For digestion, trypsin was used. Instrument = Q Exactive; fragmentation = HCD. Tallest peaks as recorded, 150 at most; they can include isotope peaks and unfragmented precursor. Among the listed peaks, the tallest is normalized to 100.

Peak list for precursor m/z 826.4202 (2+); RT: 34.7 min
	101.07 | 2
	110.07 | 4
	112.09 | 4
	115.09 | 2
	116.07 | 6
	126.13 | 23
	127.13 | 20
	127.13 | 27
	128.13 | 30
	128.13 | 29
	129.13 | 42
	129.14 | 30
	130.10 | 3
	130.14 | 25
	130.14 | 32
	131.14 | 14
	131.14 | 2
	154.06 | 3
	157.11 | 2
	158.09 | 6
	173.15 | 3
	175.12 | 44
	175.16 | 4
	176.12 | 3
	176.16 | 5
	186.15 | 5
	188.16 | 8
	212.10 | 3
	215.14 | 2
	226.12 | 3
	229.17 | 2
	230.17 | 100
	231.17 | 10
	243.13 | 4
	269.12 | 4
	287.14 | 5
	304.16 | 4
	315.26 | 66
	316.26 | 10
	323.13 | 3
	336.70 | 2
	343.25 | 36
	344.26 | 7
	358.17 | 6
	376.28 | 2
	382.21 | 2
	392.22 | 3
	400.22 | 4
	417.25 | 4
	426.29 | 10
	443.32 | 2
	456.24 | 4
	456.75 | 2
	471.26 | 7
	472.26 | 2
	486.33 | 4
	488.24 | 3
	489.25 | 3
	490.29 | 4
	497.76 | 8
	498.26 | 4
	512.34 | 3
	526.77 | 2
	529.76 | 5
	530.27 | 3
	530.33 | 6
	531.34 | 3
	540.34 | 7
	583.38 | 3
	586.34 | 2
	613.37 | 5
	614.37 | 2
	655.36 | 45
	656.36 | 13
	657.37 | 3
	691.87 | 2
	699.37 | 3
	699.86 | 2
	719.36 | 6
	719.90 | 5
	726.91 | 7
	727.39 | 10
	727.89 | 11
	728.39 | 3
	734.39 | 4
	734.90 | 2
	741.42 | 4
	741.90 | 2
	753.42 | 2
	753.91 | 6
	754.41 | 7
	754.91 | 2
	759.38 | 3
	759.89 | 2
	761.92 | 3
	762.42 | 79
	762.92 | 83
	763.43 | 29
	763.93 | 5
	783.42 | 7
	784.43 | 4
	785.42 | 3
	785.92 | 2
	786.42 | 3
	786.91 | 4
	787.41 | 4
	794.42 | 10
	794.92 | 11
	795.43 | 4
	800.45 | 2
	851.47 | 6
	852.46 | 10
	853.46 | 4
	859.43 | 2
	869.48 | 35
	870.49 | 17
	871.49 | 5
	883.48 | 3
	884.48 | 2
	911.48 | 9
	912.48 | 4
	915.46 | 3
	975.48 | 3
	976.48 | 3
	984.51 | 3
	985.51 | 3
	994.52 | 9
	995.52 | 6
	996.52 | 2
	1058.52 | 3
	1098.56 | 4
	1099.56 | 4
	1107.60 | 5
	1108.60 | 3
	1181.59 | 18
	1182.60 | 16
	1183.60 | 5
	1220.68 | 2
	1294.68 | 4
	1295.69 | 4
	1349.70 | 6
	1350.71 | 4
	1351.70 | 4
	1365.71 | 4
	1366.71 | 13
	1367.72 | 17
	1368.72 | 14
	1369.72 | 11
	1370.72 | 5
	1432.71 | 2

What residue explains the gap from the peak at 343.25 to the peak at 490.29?
gap=147.04; residue=methionine (M) with oxidation; residue mass=147.04

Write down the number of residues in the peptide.
Residue count: 11.

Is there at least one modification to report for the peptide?
Yes (a TMT 6/10/11-plex tag on the N-terminus, oxidation on M2 and oxidation on M7).

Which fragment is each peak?
175.12 y1+; 304.16 y2+; 417.25 y3+; 530.33 y4+; 343.25 b1+; 490.29 b2+; 719.36 b4+; 975.48 b6+; 157.11 y1-H2O+; 158.09 y1-NH3+; 287.14 y2-NH3+; 400.22 y3-NH3+; 613.37 y5-CH4SO+; 741.42 y6-CH4SO+; 869.48 y7-CH4SO+; 915.46 y7-H2O+; 984.51 y8-CH4SO+; 1098.56 y9-CH4SO+; 426.29 b2-CH4SO+; 540.34 b3-CH4SO+; 655.36 b4-CH4SO+; 783.42 b5-CH4SO+; 911.48 b6-CH4SO+; 1058.52 b7-CH4SO+; 315.26 a1+; 794.42 precursor-CH4SO++; 101.07 immonium Q; 112.09 immonium R-NH3; 230.17 whole tag; 126.13 reporter ion; 127.13 reporter ion; 127.13 reporter ion; 128.13 reporter ion; 128.13 reporter ion; 129.13 reporter ion; 129.14 reporter ion; 130.14 reporter ion; 130.14 reporter ion; 131.14 reporter ion; 131.14 reporter ion; 176.12 y1+ isotope; 231.17 whole tag isotope; 316.26 a1+ isotope; 344.26 b1+ isotope; 531.34 y4+ isotope; 614.37 y5-CH4SO+ isotope; 656.36 b4-CH4SO+ isotope; 657.37 b4-CH4SO+ 2nd isotope; 784.43 b5-CH4SO+ isotope; 794.92 precursor-CH4SO++ isotope; 795.43 precursor-CH4SO++ 2nd isotope; 870.49 y7-CH4SO+ isotope; 871.49 y7-CH4SO+ 2nd isotope; 912.48 b6-CH4SO+ isotope; 976.48 b6+ isotope; 985.51 y8-CH4SO+ isotope; 1099.56 y9-CH4SO+ isotope

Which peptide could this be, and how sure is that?
(tmt)-IM(ox)NDQQM(ox)LLER
Assignment confidence: almost certain

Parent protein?
N-acetylated-alpha-linked acidic dipeptidase 2 (Naalad2, Q9CZR2), residues 653 to 663.

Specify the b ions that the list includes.
b1, b2, b4 and b6.

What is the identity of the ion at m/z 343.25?
What appears at m/z 343.25 is b1+, namely the first residue (I), charge 1+.

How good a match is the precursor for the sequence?
With a calculated m/z of 826.4209, the error comes to -0.8 ppm.